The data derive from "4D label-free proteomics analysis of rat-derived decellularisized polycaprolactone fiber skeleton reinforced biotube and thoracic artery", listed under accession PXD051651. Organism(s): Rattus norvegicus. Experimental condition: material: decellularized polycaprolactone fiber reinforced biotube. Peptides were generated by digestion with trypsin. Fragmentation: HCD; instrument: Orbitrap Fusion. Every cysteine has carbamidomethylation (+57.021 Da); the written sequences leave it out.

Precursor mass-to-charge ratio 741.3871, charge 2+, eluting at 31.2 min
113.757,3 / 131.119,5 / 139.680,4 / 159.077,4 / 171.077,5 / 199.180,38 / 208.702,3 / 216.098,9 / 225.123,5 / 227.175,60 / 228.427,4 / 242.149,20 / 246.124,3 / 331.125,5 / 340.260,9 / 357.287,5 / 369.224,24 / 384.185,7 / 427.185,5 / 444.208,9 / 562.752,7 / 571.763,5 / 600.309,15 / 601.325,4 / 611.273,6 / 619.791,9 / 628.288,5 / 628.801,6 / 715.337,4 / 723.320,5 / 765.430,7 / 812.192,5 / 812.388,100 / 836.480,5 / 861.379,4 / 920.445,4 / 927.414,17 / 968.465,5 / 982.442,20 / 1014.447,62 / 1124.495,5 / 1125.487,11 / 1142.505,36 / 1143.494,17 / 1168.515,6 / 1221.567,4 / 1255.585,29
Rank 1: ILLQSDPDSGSPPR
Reliability: 0.90
Molecular formula: C63H104N18O23
Theoretical neutral mass: 1480.7522 Da
Explained intensity: 75%
Cleavages seen: 8 of 13
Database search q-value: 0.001
Precursor neutral mass: 1480.760 Da
Peak labels:
mz,ion
812.388,y8
1014.447,y10
227.175,b2
199.180,a2
1142.505,y11
1255.585,y12
369.224,y3
242.149,int. LQ
927.414,y9
600.309,y6
1125.487,y11-NH3
216.098,int. QS
619.791,y12-NH3^2
444.208,int. LQSD
340.260,b3
562.752,y11-H2O^2
1124.495,y11-H2O
331.125,int. QSD
715.337,y7